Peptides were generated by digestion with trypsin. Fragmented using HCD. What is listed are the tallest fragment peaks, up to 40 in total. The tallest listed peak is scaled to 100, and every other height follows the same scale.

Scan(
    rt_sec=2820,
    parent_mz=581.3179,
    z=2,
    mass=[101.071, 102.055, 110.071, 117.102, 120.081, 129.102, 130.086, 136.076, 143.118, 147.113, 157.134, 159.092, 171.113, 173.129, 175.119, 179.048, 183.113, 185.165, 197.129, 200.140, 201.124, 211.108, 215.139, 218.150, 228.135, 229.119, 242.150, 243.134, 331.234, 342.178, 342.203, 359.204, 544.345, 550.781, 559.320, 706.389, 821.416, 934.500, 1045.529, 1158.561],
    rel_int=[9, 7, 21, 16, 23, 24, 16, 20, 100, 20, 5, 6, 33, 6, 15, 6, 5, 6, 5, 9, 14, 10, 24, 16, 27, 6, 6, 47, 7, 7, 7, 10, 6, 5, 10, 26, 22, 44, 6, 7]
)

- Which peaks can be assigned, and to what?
  101.07,immonium Q
120.08,immonium F
175.12,y1
200.14,a2
211.11,b2-NH3
228.14,b2
342.18,y3-NH3
359.20,y3
559.32,y5
706.39,y6
821.42,y7
934.50,y8
1045.53,y9-NH3

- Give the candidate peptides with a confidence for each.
  * VQLDFSLPSR: 0.99

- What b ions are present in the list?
  b2.

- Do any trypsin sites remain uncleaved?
  No.

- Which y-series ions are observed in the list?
  y1, y3, y5, y6, y7 and y8.